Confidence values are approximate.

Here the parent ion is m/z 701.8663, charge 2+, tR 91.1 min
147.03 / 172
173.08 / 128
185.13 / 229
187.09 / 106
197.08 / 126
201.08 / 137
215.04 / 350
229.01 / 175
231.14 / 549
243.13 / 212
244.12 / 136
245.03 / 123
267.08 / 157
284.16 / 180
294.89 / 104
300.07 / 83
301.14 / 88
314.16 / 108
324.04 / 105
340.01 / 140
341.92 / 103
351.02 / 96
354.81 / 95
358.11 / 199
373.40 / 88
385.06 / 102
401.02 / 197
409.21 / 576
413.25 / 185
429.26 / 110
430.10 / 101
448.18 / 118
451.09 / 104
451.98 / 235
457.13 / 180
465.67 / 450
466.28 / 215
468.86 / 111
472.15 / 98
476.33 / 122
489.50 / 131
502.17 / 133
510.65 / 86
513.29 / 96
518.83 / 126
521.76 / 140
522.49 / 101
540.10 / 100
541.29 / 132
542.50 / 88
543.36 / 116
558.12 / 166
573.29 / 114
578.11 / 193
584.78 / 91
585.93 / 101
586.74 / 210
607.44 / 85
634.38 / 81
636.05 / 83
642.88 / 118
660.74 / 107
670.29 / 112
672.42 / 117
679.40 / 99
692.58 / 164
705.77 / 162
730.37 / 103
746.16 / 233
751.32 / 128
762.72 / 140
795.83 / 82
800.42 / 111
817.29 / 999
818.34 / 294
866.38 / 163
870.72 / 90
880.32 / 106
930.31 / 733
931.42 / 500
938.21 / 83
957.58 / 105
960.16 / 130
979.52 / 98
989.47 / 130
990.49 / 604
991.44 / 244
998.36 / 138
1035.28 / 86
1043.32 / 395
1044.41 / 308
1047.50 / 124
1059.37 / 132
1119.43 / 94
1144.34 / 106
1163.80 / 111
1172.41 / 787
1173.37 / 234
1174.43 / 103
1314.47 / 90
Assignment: KGDNSPM[Oxidation]AIIELV (confidence 99%)
Precursor mass error: +0.5 ppm
Matched intensity: 36%
Bond coverage: 7 of 12
From protein: Large ribosomal subunit protein bL17 (rplQ, D6GQ44)
Location: 101-113
Neutral mass: 1401.718 Da
Order taken from the database: K1-D3, N4-S5, P6-M7, L12-V13
Peak identities:
m/z 231.14: y2
m/z 301.14: b3
m/z 502.17: b5
m/z 746.16: b7
m/z 817.29: b8
m/z 409.21: b8++
m/z 930.31: b9
m/z 465.67: b9++
m/z 1043.32: b10
m/z 1172.41: b11
m/z 284.16: b3-NH3
m/z 818.34: b8 isotope
m/z 931.42: b9 isotope
m/z 1044.41: b10 isotope
m/z 1173.37: b11 isotope

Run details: Origin (species): Filifactor alocis. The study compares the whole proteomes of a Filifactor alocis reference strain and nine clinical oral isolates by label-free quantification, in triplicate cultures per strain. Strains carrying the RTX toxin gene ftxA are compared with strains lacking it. Experimental condition: material: cells; medium: fastidious anaerobe agar; time: 3 days; extract: tryptic digest (PreOmics iST). The digest was prepared with trypsin. Spectra were acquired by HCD fragmentation; the instrument was Orbitrap Fusion. Fragment tolerance: 0.5 m/z.